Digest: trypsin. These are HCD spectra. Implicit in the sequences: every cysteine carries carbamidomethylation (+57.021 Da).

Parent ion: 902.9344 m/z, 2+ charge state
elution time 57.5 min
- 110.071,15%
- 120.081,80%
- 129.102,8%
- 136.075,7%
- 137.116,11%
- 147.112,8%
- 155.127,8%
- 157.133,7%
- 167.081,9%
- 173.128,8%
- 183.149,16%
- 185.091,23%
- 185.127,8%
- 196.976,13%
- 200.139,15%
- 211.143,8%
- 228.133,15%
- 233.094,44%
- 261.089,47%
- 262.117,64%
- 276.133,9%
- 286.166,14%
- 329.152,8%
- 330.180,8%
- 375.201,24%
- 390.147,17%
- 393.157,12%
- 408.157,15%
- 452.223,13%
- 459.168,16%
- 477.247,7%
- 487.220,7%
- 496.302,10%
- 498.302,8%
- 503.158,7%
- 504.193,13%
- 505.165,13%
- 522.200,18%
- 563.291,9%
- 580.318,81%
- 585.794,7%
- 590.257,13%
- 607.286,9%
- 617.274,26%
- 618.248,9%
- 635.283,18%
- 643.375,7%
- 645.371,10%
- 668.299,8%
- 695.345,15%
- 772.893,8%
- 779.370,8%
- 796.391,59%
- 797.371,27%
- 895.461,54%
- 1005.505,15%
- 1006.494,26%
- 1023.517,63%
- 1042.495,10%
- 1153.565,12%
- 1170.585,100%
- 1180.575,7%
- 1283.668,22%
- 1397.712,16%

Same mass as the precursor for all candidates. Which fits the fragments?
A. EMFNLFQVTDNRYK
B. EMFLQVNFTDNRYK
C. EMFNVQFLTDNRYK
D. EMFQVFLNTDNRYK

A.

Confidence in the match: 0.99
Peak annotations: {"120.081": "F immonium", "129.102": "y1-H2O+", "136.075": "Y immonium", "147.112": "y1+", "200.139": "NL-CO internal", "228.133": "NL internal", "233.094": "a2+", "261.089": "b2+", "262.117": "FN internal", "276.133": "FQ internal", "375.201": "FNL internal", "390.147": "b3-H2O+", "393.157": "MFN internal", "408.157": "b3+", "504.193": "b4-H2O+", "522.200": "b4+", "563.291": "y4-NH3+", "580.318": "y4+", "585.794": "y9++", "607.286": "a5+", "617.274": "b5-H2O+", "635.283": "b5+", "695.345": "y5+", "772.893": "y12++", "779.370": "y6-NH3+", "796.391": "y6+", "895.461": "y7+", "1005.505": "y8-H2O+", "1006.494": "y8-NH3+", "1023.517": "y8+", "1153.565": "y9-NH3+", "1170.585": "y9+", "1283.668": "y10+", "1397.712": "y11+"}